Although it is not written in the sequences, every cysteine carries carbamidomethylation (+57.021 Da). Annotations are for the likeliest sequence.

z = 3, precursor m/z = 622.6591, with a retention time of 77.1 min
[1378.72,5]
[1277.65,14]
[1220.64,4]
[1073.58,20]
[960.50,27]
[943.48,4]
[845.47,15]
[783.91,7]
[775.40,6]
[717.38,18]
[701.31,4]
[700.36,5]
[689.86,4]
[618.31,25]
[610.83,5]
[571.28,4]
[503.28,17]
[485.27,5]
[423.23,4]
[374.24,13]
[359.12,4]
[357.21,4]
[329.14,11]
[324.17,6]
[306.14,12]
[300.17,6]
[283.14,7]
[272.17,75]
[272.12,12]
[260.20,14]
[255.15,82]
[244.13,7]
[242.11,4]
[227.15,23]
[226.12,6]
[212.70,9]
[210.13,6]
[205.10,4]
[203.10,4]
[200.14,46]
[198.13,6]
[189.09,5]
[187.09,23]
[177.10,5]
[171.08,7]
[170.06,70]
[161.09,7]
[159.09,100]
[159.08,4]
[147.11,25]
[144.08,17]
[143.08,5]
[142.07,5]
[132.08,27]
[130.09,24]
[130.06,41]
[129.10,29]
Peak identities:
y1 +K 147.11
y2 +L 260.20
y3 +N 374.24
y4 +E 503.28
y5 +D 618.31
y6 +V 717.38
y7 +K 845.47
y7^2 423.23
y8 +D 960.50
y9 +L 1073.58
y10 +F 1220.64
y10^2 610.83
y12 +TG 1378.72
y12^2 689.86
y14^2 +ST 783.91
b2 +WL 300.17
y1-18 129.10
y1-17 130.09
y3-17 357.21
y4-18 485.27
y6-17 700.36
y8-17 943.48
b5-18 571.28
a2 272.17
int(TG) 159.08
int(ST-28) 161.09
int(ST-18) 171.08
int(GF-28) 177.10
int(ST) 189.09
int(TT) 203.10
int(GF) 205.10
int(DK) 244.13
int(TGF) 306.14
int(DEN) 359.12
imm. W 159.09
Shortlist:
- WLSTTGFLDKVDENLK (confidence 0.99)
Modified residues: none; Monoisotopic mass: 1864.9571 Da; Bonds covered: 12 of 15; Observed mass: 1864.955 Da; Stretches of unproven order: W1-L2, S3-T4, T5-G6

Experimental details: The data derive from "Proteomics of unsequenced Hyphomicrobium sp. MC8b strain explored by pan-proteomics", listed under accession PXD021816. Source species: Hyphomicrobium sp. MC8b. Sample conditions: strain: MC8b; material: cells; medium: mineral minimal medium; time: exponential phase; genome: PRJEB40967. The sample was digested using trypsin. The instrument in this experiment was Q Exactive HF.